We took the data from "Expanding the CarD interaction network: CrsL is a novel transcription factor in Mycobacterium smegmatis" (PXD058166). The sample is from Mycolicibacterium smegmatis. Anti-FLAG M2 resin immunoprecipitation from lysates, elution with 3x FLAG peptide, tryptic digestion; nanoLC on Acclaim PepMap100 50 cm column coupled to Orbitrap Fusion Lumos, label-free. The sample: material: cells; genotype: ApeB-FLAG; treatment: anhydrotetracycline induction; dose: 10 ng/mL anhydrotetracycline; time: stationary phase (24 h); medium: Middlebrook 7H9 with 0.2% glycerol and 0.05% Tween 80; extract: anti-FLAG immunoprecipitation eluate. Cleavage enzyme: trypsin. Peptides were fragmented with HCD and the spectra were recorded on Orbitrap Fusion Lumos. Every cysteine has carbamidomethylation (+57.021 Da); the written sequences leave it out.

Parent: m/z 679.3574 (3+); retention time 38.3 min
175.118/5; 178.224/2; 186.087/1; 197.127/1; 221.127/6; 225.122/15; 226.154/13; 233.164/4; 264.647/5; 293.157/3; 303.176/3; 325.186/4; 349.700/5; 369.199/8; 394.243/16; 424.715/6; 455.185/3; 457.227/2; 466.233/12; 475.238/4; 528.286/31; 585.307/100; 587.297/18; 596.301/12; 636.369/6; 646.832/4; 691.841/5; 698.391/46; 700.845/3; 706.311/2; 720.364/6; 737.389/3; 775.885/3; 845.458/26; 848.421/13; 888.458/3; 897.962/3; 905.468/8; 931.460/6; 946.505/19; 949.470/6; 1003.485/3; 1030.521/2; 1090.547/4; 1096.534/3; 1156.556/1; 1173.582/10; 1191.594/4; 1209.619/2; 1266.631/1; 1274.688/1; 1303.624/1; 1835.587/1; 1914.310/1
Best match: [+42.0106]-TVPKPAPGDGQTFLGPQQR
Match probability: 0.99
Modifications: acetylation on the N-terminus
Monoisotopic mass: 2035.0487 Da
Mass error: +0.8 ppm
Cleavages seen: 10 of 18
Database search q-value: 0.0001
Order not fixed by the main ion series: T1-A6, G8-D9, G10-Q11, P16-Q17
Peaks accounted for:
175.12,y1
186.09,int GQ
197.13,int VP
225.12,b2-H2O
226.15,int PK
264.65,y4^2+
293.16,y5^2+
303.18,y2
349.70,y6^2+
394.24,int PKPA
455.19,int PGDGQ
528.29,y4
585.31,y5
587.30,b12-H2O^2+
596.30,b12^2+
636.37,b6
691.84,y13-H2O^2+
698.39,y6
700.85,y13^2+
775.89,y15-H2O^2+
845.46,y7
905.47,b9
946.51,y8
1090.55,b11
1173.58,b12-H2O
1191.59,b12
1303.62,y12